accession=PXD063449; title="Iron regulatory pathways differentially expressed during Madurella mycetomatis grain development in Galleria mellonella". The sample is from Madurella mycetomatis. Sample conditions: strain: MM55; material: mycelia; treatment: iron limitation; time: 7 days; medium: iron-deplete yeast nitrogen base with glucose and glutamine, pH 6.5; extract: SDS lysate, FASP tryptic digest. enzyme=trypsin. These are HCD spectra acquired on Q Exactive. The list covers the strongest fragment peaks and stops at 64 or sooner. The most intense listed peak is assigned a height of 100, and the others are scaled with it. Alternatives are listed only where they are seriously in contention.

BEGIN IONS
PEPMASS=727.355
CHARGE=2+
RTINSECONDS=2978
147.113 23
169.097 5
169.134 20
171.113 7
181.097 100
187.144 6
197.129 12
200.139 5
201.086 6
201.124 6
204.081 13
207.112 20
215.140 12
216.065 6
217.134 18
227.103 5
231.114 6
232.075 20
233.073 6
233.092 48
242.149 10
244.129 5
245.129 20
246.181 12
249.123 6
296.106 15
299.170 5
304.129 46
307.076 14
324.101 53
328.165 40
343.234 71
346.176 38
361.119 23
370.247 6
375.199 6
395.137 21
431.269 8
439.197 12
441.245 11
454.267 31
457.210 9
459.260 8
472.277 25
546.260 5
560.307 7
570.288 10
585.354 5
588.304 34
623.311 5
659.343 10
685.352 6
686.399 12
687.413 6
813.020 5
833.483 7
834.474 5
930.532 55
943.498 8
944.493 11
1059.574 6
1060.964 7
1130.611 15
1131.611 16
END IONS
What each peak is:
y(1) +K: 147.11
y(2) +V: 246.18
y(3) +P: 343.23
y(4) +E: 472.28
y(5) +I: 585.35
y(6) +T: 686.40
y(7) +F: 833.48
y(8) +P: 930.53
y(9) +E: 1059.57
y(10) +A: 1130.61
b(2) +YC[+57.0215]: 324.10
b(3) +A: 395.14
y(4)-18: 454.27
a(2): 296.11
int. PFT-18: 328.17
int. PFT: 346.18
int. C[+57.0215]AE: 361.12
int. PFTI: 459.26
int. PFTIE: 588.30
int. PFTIEP: 685.35
y(10) iso1: 1131.61
Call: YC[+57.0215]AEPFTIEPVK, probability 99%
Molecular formula: C67H100N14O20S
Protein: phenylalanine--tRNA ligase (MMYC01_205597, A0A175VYR4)
Species: Madurella mycetomatis